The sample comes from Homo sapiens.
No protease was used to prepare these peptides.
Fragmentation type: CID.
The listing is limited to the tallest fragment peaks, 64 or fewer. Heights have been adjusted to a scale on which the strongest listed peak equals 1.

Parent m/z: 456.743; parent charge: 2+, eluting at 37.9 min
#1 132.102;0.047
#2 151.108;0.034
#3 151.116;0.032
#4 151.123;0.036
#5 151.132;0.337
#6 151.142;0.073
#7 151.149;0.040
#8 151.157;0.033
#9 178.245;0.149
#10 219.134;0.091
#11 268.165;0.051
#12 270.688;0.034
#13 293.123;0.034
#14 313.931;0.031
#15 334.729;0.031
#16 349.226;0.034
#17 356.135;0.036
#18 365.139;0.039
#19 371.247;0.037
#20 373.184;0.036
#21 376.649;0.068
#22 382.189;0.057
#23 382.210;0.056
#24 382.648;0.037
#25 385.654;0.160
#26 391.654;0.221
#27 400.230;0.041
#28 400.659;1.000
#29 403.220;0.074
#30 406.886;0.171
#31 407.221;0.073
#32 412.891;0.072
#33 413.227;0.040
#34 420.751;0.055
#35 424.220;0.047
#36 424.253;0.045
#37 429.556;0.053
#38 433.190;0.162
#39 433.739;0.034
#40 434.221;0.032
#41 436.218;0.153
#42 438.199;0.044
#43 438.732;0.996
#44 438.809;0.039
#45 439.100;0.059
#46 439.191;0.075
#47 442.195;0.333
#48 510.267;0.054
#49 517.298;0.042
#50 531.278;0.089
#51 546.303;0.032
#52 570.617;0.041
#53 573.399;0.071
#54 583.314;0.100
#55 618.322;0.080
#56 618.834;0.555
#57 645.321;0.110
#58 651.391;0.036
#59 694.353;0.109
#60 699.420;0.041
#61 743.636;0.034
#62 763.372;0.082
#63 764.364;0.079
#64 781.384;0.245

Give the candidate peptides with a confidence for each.
APVNAGPSSL
Assignment confidence: secure, 99%

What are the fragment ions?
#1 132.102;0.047 [y1+]
#2 151.108;0.034 [n/a]
#3 151.116;0.032 [n/a]
#4 151.123;0.036 [n/a]
#5 151.132;0.337 [n/a]
#6 151.142;0.073 [n/a]
#7 151.149;0.040 [n/a]
#8 151.157;0.033 [n/a]
#9 178.245;0.149 [n/a]
#10 219.134;0.091 [y2+]
#11 268.165;0.051 [b3+]
#12 270.688;0.034 [n/a]
#13 293.123;0.034 [n/a]
#14 313.931;0.031 [n/a]
#15 334.729;0.031 [n/a]
#16 349.226;0.034 [n/a]
#17 356.135;0.036 [n/a]
#18 365.139;0.039 [n/a]
#19 371.247;0.037 [n/a]
#20 373.184;0.036 [n/a]
#21 376.649;0.068 [n/a]
#22 382.189;0.057 [n/a]
#23 382.210;0.056 [b4+]
#24 382.648;0.037 [n/a]
#25 385.654;0.160 [n/a]
#26 391.654;0.221 [n/a]
#27 400.230;0.041 [n/a]
#28 400.659;1.000 [n/a]
#29 403.220;0.074 [y4+]
#30 406.886;0.171 [n/a]
#31 407.221;0.073 [n/a]
#32 412.891;0.072 [n/a]
#33 413.227;0.040 [n/a]
#34 420.751;0.055 [n/a]
#35 424.220;0.047 [n/a]
#36 424.253;0.045 [n/a]
#37 429.556;0.053 [n/a]
#38 433.190;0.162 [n/a]
#39 433.739;0.034 [n/a]
#40 434.221;0.032 [n/a]
#41 436.218;0.153 [b5-NH3+]
#42 438.199;0.044 [n/a]
#43 438.732;0.996 [n/a]
#44 438.809;0.039 [n/a]
#45 439.100;0.059 [n/a]
#46 439.191;0.075 [n/a]
#47 442.195;0.333 [n/a]
#48 510.267;0.054 [b6+]
#49 517.298;0.042 [n/a]
#50 531.278;0.089 [y6+]
#51 546.303;0.032 [n/a]
#52 570.617;0.041 [n/a]
#53 573.399;0.071 [n/a]
#54 583.314;0.100 [n/a]
#55 618.322;0.080 [n/a]
#56 618.834;0.555 [n/a]
#57 645.321;0.110 [y7+]
#58 651.391;0.036 [n/a]
#59 694.353;0.109 [b8+]
#60 699.420;0.041 [n/a]
#61 743.636;0.034 [n/a]
#62 763.372;0.082 [b9-H2O+]
#63 764.364;0.079 [b9-NH3+]
#64 781.384;0.245 [b9+]

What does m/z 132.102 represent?
That peak, m/z 132.102, is y1+: the last residue (L), charge 1+.

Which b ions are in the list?
b3, b4, b6, b8 and b9.

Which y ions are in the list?
y1, y2, y4, y6 and y7.